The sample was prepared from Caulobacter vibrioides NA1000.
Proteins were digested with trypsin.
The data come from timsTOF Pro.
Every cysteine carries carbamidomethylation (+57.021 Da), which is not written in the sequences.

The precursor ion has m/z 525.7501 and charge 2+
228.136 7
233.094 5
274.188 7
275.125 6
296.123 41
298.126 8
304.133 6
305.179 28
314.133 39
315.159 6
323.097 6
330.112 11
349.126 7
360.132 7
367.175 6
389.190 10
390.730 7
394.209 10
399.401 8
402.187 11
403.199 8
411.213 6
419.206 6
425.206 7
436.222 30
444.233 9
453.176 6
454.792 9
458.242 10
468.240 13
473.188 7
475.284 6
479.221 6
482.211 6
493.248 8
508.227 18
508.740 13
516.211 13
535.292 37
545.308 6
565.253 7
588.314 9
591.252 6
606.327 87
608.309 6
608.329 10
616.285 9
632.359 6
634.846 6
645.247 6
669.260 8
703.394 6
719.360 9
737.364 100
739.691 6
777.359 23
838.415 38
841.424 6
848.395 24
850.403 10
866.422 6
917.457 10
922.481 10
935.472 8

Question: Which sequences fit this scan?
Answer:
#1 DPTMAVMTGK (confident, 99%)

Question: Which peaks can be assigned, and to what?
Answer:
  233.094 int TM
  296.123 b3-H2O
  304.133 int TMA
  305.179 y3
  314.133 b3
  403.199 int TMAV
  436.222 y4
  468.240 y9++
  516.211 b5
  535.292 y5
  588.314 y6-H2O
  606.327 y6
  719.360 y7-H2O
  737.364 y7
  838.415 y8
  917.457 y9-H2O
  935.472 y9

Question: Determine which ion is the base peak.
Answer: You are looking at y7 at m/z 737.364, which corresponds to the last 7 residues (MAVMTGK), charge 1+.

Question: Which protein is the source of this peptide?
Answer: Nonspecific lipid-transfer protein (CCNA_02337, A0A0H3CBU0), residues 69 to 78.